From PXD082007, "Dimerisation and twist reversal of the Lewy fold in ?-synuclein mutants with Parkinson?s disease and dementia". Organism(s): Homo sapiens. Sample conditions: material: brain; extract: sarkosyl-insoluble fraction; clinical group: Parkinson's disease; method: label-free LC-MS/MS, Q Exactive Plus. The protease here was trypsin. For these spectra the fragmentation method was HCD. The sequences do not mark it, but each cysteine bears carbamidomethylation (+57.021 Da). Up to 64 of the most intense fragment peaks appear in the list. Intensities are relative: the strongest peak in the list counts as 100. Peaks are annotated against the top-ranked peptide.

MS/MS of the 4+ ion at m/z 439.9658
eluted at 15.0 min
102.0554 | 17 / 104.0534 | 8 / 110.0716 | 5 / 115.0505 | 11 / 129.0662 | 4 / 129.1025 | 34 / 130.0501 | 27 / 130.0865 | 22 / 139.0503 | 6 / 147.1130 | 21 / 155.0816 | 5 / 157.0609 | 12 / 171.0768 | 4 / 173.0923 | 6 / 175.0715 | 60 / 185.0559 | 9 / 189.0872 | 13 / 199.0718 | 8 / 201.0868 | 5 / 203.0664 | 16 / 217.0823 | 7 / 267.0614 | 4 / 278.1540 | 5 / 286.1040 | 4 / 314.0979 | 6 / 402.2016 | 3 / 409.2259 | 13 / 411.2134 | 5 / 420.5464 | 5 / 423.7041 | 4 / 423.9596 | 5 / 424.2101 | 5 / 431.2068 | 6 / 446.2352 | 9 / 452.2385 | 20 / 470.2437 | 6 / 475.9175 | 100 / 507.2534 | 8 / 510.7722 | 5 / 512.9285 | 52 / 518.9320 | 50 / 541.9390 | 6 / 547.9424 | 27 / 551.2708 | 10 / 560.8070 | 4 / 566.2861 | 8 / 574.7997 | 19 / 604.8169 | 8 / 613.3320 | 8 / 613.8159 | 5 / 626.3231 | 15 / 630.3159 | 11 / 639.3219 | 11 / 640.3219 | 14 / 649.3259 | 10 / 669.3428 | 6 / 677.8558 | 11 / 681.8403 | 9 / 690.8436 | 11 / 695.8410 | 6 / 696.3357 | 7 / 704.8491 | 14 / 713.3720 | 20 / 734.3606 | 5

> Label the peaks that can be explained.
mz,ion
147.1130,y1 +K
278.1540,y2 +M
613.3320,y9^2
409.2259,y9^3
677.8558,y10^2 +E
452.2385,y10^3
713.3720,y11^2 +A
475.9175,y11^3
518.9320,y12^3 +E
547.9424,y13^3 +S
203.0664,b2 +DS
129.1025,y1-H2O
130.0865,y1-NH3
604.8169,y9-NH3^2
669.3428,y10-NH3^2
185.0559,b2-H2O
314.0979,b3-H2O
175.0715,a2
173.0923,EA-CO internal
189.0872,SE-CO internal
199.0718,SE-H2O internal
201.0868,EA internal
217.0823,SE internal
551.2708,RHEQ internal
102.0554,imm. E
104.0534,imm. M
110.0716,imm. H

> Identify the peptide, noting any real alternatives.
DSEAELQRRHEQMK
Reliability: near certain

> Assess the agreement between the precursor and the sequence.
m/z calculated: 439.9653. Resulting error: +1.1 ppm.

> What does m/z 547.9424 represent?
That peak, m/z 547.9424, is y13^3: the last 13 residues (SEAELQRRHEQMK), charge 3+.

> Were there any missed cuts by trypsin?
2, namely after R8 and R9.